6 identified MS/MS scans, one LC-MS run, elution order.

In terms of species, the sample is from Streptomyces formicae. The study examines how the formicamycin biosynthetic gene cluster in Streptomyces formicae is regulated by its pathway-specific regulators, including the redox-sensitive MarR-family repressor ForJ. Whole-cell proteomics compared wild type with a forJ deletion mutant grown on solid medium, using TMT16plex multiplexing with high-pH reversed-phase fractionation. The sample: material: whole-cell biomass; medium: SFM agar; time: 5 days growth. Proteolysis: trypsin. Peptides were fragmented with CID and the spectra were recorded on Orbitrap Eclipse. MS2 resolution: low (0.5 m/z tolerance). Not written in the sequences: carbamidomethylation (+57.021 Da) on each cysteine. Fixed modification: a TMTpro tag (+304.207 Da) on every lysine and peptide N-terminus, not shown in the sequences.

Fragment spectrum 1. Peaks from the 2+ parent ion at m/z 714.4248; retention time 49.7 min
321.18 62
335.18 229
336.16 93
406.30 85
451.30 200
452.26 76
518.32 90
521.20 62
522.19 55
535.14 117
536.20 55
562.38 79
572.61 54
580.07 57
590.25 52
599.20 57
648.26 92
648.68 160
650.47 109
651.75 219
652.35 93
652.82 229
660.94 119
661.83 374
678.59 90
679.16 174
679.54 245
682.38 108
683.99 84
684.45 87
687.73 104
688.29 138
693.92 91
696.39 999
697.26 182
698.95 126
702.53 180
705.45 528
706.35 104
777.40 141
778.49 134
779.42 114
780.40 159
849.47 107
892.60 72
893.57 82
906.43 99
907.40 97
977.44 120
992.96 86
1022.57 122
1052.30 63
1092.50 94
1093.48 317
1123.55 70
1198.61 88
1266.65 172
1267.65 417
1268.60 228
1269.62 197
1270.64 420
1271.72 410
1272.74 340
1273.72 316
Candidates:
#1 MVIEAEK	90%
Modified residues: only the fixed ones
Calculated mass: 1426.8351 Da
Precursor mass error: -0.0 ppm
Backbone bonds with an ion: 4 of 6
Measured neutral mass: 1426.835 Da
Annotation:
705.45 → prec-H2O 2+
451.30 → y1
780.40 → y4
777.40 → b4
977.44 → b6
648.26 → b3
893.57 → y5
562.38 → y2-H2O
452.26 → y1 iso1

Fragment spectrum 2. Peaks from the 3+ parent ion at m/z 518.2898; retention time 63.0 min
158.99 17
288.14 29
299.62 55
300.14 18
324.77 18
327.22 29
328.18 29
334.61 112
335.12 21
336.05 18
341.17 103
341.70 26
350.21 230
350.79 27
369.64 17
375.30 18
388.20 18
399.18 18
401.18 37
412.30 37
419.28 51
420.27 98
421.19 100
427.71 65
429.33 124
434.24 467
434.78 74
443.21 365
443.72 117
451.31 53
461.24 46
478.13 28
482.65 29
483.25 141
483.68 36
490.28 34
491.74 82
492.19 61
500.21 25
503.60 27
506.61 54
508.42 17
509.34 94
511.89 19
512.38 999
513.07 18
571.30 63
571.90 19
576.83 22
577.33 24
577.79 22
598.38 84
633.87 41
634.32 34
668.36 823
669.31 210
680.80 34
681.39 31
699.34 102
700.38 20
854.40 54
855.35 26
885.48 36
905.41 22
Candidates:
#1 VGHTWPGLPER	99%
Modified residues: only the fixed ones
Calculated mass: 1551.8483 Da
Precursor mass error: -0.4 ppm
Backbone bonds with an ion: 6 of 10
Measured neutral mass: 1551.848 Da
Annotation:
512.38 → prec-H2O 3+
668.36 → y6
434.24 → b5-H2O 2+
443.21 → b5 2+
350.21 → b4 2+
669.31 → y6 iso1
483.25 → b6-H2O 2+ or b6-NH3 2+
334.61 → y6 2+
341.17 → b4-H2O 2+
699.34 → b4
598.38 → b3
491.74 → b6 2+
427.71 → y7 2+
571.30 → y5
299.62 → b3 2+
854.40 → y7
461.24 → b2
401.18 → y3
885.48 → b5
855.35 → y7 iso1
576.83 → b8 2+
700.38 → b4 iso1

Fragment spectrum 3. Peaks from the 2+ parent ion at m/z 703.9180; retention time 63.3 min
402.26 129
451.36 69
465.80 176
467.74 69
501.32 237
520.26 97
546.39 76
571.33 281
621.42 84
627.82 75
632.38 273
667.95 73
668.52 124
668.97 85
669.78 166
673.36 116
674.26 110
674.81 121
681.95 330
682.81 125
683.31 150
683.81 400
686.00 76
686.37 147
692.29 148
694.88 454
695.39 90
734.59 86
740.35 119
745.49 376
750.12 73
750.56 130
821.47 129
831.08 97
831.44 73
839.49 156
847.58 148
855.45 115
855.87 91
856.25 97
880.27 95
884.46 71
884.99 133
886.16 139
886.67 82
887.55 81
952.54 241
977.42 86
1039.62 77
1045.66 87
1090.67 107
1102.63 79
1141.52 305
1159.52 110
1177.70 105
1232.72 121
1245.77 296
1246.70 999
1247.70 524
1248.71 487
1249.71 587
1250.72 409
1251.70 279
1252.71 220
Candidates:
#1 GGTTLLTAAAAR	90%
Modified residues: only the fixed ones
Calculated mass: 1405.8214 Da
Precursor mass error: +0.1 ppm
Backbone bonds with an ion: 7 of 11
Measured neutral mass: 1405.821 Da
Annotation:
694.88 → prec-H2O 2+
847.58 → b6
1232.72 → b11
673.36 → y7
1090.67 → b9
520.26 → b3
1045.66 → y11
734.59 → b5
621.42 → b4

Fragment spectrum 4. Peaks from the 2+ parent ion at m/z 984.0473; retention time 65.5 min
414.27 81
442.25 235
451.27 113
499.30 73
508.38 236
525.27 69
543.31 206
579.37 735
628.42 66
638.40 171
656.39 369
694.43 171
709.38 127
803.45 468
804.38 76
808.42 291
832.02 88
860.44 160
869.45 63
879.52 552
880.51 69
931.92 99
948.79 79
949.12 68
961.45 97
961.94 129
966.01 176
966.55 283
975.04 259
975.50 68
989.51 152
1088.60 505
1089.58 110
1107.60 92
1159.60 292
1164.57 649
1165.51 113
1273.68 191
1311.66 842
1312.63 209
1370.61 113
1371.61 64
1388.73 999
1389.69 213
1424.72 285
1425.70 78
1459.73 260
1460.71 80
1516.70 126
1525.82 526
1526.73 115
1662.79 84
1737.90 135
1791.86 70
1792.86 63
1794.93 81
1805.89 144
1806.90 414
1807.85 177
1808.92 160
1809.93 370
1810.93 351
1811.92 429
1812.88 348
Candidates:
#1 HTIFGEVANDAGK	99%
Modified residues: only the fixed ones
Calculated mass: 1966.0769 Da
Precursor mass error: +1.6 ppm
Backbone bonds with an ion: 12 of 12
Measured neutral mass: 1966.080 Da
Annotation:
1388.73 → b10
1311.66 → y10
579.37 → y3
1164.57 → y9
879.52 → y6
1525.82 → y12
1088.60 → b7
803.45 → b4
656.39 → b3
1159.60 → b8
808.42 → y5
1424.72 → y11
1459.73 → b11
975.04 → prec-H2O 2+
508.38 → y2
442.25 → b1
1389.69 → b10 iso1
1312.63 → y10 iso1
543.31 → b2
1273.68 → b9
638.40 → b3-H2O
694.43 → y4
860.44 → b5
989.51 → b6
1516.70 → b12
1526.73 → y12 iso1
1165.51 → y9 iso1
1370.61 → b10-H2O
451.27 → y1
961.45 → y7-NH3 or a6
1107.60 → y8
414.27 → a1
1460.71 → b11 iso1
1425.70 → y11 iso1
804.38 → b4 iso1
880.51 → y6 iso1
525.27 → b2-H2O
628.42 → a3

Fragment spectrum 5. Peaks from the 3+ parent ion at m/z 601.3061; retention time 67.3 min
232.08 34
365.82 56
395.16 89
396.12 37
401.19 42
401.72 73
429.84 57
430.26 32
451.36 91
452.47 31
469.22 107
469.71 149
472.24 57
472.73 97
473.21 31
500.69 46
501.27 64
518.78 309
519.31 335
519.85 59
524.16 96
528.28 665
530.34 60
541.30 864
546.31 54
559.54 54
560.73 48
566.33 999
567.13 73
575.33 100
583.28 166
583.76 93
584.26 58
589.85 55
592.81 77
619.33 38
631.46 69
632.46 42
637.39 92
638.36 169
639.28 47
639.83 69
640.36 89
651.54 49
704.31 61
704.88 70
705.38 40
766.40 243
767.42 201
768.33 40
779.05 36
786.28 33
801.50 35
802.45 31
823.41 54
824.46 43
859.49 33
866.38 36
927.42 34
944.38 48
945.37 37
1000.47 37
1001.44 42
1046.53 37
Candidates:
#1 DAFGQNVELEYGR	90%
Modified residues: only the fixed ones
Calculated mass: 1800.8967 Da
Precursor mass error: -0.1 ppm
Backbone bonds with an ion: 8 of 12
Measured neutral mass: 1800.896 Da
Annotation:
518.78 → b7 2+
766.40 → y6
638.36 → b3
469.71 → b6 2+
524.16 → y4
583.76 → b8 2+
637.39 → y5
395.16 → y3
639.83 → b9 2+
823.41 → b5
639.28 → b3 iso1
619.33 → y5-H2O
232.08 → y2

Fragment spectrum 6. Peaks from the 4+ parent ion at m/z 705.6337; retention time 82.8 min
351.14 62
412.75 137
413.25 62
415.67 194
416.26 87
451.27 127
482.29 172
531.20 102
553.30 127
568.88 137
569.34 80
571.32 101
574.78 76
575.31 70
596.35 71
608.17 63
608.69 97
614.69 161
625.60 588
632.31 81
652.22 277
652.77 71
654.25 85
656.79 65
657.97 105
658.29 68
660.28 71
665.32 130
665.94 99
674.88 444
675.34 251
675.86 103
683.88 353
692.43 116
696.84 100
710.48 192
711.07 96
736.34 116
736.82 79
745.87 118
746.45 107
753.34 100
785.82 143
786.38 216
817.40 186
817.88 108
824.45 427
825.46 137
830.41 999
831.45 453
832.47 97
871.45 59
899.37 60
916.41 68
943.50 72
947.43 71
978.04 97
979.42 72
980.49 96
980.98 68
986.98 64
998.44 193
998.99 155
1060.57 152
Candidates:
#1 ALTYAPTGGIVAAPTTSLPEDIGGSR	90%
Modified residues: only the fixed ones
Calculated mass: 2818.5037 Da
Precursor mass error: +0.7 ppm
Backbone bonds with an ion: 8 of 25
Measured neutral mass: 2818.506 Da
Annotation:
830.41 → y8
625.60 → b10 2+
831.45 → y8 iso1
674.88 → b11 2+
824.45 → b5
415.67 → y8 2+
998.44 → y21 2+
785.82 → y16 2+ or b14-H2O 2+
825.46 → b5 iso1
665.32 → y13 2+
745.87 → b13 2+
736.34 → y15 2+
753.34 → b4
943.50 → y9
899.37 → y19 2+